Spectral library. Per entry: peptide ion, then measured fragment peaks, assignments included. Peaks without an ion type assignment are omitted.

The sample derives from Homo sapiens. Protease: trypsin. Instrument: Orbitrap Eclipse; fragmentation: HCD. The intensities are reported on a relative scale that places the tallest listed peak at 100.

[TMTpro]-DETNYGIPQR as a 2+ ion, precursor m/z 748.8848
136.075 7 imm(Y)
158.092 3 y1-NH3
175.118 32 y1
198.123 5 int PQ-CO
226.118 23 int PQ
286.150 10 y2-NH3
305.214 4 cleaved tag
383.203 74 y3-NH3
400.229 56 y3
420.240 25 b1
513.313 7 y4
521.288 3 a2
549.283 13 b2
570.334 15 y5
650.329 7 b3
733.397 15 y6
739.880 6 parent-H2O²⁺
740.372 6 parent-NH3²⁺
764.372 23 b4
830.413 8 y7-NH3
847.439 10 y7
899.440 7 a5
927.435 16 b5
948.487 37 y8
984.456 65 b6
1059.518 8 y9-H2O
1069.545 14 a7
1077.528 100 y9
1097.539 28 b7
Certainty: confident, 99%